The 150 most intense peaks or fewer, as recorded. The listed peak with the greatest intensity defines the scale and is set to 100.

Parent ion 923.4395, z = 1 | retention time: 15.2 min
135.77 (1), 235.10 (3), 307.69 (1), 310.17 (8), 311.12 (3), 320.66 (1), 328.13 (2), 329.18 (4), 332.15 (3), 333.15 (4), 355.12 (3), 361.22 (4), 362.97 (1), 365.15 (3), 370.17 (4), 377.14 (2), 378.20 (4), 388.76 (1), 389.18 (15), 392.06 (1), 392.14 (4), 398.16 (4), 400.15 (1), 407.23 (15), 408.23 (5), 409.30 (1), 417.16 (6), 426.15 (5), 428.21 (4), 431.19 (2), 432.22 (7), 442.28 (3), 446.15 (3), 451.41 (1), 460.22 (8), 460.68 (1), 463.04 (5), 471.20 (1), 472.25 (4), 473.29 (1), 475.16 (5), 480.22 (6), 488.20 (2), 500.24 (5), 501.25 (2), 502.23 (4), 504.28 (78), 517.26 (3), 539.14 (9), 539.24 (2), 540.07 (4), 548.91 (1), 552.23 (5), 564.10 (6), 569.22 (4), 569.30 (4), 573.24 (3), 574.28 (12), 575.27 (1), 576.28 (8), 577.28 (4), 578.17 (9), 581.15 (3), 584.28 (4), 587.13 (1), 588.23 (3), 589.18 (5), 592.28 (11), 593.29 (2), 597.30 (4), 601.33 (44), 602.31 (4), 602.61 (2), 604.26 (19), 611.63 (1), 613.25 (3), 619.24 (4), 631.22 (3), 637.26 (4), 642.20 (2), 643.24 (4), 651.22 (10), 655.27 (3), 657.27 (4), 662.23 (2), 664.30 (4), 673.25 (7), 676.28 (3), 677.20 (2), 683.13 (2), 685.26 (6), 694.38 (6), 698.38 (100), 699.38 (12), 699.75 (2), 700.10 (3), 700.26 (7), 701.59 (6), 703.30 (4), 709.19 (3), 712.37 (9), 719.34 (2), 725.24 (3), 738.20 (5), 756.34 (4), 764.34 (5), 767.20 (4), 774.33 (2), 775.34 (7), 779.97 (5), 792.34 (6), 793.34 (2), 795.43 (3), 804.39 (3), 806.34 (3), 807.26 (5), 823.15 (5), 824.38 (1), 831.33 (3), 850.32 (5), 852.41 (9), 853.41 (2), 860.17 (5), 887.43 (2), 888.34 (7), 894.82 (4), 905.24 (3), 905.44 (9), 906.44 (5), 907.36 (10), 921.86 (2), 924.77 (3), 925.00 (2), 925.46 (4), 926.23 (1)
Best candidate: APYQGSSTL
Estimated probability: 90%
Mods: none | Molecular formula: C40H62N10O15 | Theoretical neutral mass: 922.4396 Da | Intensity explained: 19% | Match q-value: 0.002 | Source protein: CUB and sushi domain-containing protein 3 (CSMD3, Q7Z407) | Protein positions: 340-348 | Species: Homo sapiens | Residues the ladder does not order: P2-Y3, S7-T8
Peaks accounted for:
604.26	b6
407.23	y4
574.28	y6-18
592.28	y6
852.41	y8
905.44	prec-18
460.22	b4
576.28	a6
775.34	b8-17
432.22	a4
792.34	b8
764.34	a8
408.23	y4 M+1
906.44	prec-18 M+1
577.28	a6 M+1
517.26	b5
332.15	b3
774.33	b8-18
793.34	b8 M+1
853.41	y8 M+1
593.29	y6 M+1
575.27	y6-17

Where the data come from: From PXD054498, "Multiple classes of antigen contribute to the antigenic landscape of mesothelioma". The analysed material came from Homo sapiens. Sample conditions: material: pleural effusion cells; clinical group: epithelioid malignant pleural mesothelioma; extract: HLA class I peptides (W6/32 immunoprecipitation). The samples were not digested with a protease. Run on Bruker Daltonics timsTOF series.